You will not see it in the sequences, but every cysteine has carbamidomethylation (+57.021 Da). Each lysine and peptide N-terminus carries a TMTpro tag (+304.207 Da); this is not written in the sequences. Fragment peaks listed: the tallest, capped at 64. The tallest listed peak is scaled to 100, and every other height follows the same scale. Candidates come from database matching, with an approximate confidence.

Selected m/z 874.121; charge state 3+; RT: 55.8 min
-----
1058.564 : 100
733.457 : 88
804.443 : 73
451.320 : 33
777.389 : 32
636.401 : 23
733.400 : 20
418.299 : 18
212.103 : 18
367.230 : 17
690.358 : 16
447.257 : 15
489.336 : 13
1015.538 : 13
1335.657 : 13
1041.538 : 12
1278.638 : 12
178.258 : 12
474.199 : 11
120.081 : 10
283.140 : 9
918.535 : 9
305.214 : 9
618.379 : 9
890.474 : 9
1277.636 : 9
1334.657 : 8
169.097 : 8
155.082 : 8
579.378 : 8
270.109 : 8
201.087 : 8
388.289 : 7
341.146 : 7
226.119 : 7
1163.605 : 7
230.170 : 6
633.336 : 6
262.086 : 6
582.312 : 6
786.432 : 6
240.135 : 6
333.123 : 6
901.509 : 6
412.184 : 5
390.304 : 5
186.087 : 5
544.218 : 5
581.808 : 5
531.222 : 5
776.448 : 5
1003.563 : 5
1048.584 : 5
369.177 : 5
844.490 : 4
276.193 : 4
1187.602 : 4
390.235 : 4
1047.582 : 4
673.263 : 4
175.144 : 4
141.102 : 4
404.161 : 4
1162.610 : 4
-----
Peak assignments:
451.320 y1
579.378 y2
636.401 y3
733.457 y4
367.230 y4++
918.535 y6
1047.582 y7
418.299 b1
489.336 b2
618.379 b3
733.400 b4
804.443 b5
1015.538 b7
1162.610 b8
1277.636 b9
1334.657 b10
844.490 y5-NH3
786.432 b5-H2O
390.304 a1
776.448 a5
141.102 int. AP-CO
155.082 int. GP
169.097 int. AP
186.087 int. GQ
201.087 int. AE
212.103 int. PN
226.119 int. QP
240.135 int. PAA
270.109 int. DGP
283.140 int. APN
341.146 int. DGPA
369.177 int. PAAE
412.184 int. EGQP
474.199 int. PNFD
531.222 int. PNFDG
120.081 immonium F
305.214 tag ion
1048.584 y7 M+1
1278.638 b9 M+1
1335.657 b10 M+1
Likeliest peptide: LAEDAPNFDGPAAEGQPGQK
Est. probability: 99%
Chemical formula: C102[13C]14H180N26[15N]4O38 | Bonds covered: 15 of 19 | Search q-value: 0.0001 | Protein match: Eukaryotic translation initiation factor 4 gamma 2 (Eif4g2, Q62448) | Protein positions: 139-158 | Protein's organism: Mus musculus | Measured neutral mass: 2619.341 Da

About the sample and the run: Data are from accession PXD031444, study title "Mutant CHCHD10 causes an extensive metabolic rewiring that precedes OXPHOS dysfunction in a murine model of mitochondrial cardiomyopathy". In terms of species, the sample is from Mus musculus. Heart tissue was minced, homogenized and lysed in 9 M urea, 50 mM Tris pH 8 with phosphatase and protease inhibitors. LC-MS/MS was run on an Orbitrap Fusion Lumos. Proteins were digested with trypsin. Acquisition: HCD on Orbitrap Fusion Lumos.